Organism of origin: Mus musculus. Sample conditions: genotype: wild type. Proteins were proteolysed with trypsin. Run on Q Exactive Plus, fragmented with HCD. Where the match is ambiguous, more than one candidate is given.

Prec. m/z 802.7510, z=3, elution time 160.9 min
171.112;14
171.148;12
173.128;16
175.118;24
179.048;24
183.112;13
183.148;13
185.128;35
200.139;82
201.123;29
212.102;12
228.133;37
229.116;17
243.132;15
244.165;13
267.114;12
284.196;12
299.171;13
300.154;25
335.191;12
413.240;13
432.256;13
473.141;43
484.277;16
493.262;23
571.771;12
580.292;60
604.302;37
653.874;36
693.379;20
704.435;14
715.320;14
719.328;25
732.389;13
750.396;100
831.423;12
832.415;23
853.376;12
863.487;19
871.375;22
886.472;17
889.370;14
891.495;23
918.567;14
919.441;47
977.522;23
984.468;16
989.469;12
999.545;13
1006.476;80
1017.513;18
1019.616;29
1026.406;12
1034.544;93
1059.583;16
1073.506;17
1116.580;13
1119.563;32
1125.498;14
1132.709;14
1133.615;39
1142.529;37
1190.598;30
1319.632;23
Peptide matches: {"GLGSD[Carbamidomethyl]LDSSLASLVGNLGISGTTSK": "20%", "GLGSDLD[Carbamidomethyl]SSLASLVGNLGISGTTSK": "20%", "[Carbamidomethyl]-GLGSDLDSSLASLVGNLGISGTTSK": "10%"}
Annotation under the best match: 335.19: y3; 493.26: y5; 580.29: y6; 693.38: y7; 750.40: y8; 863.49: y9; 977.52: y10; 1034.54: y11; 1133.62: y12; 171.11: b2; 228.13: b3; 715.32: b7; 1073.51: b11; 732.39: y8-18; 1017.51: y11-17; 1116.58: y12-17; 871.38: b9-18; 984.47: b10-18; 1142.53: b12-18; 200.14: a3; 173.13: int(SL-28); 183.11: int(SL-18); 185.13: int(LA); 201.12: int(SL); 229.12: int(LD); 284.20: int(LGI)